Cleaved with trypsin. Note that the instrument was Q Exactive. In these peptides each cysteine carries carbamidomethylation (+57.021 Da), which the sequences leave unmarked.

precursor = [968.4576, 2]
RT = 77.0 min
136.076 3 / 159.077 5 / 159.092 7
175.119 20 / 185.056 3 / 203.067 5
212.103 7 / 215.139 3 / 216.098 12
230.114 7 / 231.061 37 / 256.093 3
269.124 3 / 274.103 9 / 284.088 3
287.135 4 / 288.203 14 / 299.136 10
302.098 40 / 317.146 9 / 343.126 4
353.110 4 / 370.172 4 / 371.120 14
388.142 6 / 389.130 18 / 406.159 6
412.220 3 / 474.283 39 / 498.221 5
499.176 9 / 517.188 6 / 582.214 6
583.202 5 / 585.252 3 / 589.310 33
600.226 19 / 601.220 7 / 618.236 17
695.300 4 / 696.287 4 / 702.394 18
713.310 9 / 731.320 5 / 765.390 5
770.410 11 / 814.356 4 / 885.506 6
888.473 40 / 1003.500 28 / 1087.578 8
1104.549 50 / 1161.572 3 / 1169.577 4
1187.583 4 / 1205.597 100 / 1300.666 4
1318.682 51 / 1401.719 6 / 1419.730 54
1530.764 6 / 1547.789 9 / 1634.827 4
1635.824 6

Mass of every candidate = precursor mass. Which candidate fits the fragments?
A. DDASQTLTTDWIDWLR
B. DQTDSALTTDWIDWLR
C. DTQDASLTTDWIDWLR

DDASQTLTTDWIDWLR (A).

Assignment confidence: 0.99
What each peak is: 175.119: y1, 288.203: y2, 474.283: y3, 589.310: y4, 702.394: y5, 888.473: y6, 1003.500: y7, 1104.549: y8, 1205.597: y9, 1318.682: y10, 1419.730: y11, 1547.789: y12, 1634.827: y13, 231.061: b2, 302.098: b3, 389.130: b4, 517.188: b5, 618.236: b6, 731.320: b7, 1187.583: y9-H2O, 1300.666: y10-H2O, 1401.719: y11-H2O, 1530.764: y12-NH3, 765.390: y12-H2O^2+, 284.088: b3-H2O, 371.120: b4-H2O, 499.176: b5-H2O, 600.226: b6-H2O, 713.310: b7-H2O, 814.356: b8-H2O, 203.067: a2, 274.103: a3, 159.077: internal-AS, 212.103: internal-QT-H2O, 215.139: internal-TL, 216.098: internal-SQ, 230.114: internal-QT, 269.124: internal-ASQ-H2O, 287.135: internal-ASQ, 299.136: internal-SQT-H2O, 317.146: internal-SQT, 159.092: Imm-W, 601.220: b6-H2O isotope, 1635.824: y13 isotope